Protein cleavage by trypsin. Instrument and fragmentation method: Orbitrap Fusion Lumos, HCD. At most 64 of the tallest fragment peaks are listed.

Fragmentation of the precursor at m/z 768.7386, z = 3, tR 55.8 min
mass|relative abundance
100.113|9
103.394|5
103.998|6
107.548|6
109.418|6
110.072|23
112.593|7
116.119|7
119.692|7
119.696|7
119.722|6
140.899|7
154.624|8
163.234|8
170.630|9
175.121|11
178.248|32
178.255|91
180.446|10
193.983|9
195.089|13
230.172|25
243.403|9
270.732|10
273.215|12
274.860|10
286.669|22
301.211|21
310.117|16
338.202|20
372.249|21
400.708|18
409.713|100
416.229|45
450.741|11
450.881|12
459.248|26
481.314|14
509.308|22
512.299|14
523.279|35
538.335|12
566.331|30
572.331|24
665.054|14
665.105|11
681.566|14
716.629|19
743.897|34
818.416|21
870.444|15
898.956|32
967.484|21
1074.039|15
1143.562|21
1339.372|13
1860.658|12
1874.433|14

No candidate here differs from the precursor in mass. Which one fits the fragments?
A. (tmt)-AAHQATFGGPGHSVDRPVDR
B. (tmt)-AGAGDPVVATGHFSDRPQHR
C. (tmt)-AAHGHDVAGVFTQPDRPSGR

Candidate C, (tmt)-AAHGHDVAGVFTQPDRPSGR.

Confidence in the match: almost certain
Annotated peaks: 175.121 [y1], 416.229 [y4], 572.331 [y5], 286.669 [y5^2], 743.897 [y14^2], 301.211 [b1], 372.249 [b2], 509.308 [b3], 566.331 [b4], 818.416 [b6], 409.713 [b6^2], 459.248 [b7^2], 523.279 [b9^2], 1143.562 [y10-NH3], 400.708 [b6-H2O^2], 273.215 [a1], 481.314 [a3], 538.335 [a4], 195.089 [int. HG], 310.117 [int. GHD], 110.072 [immonium H], 230.172 [cleaved tag]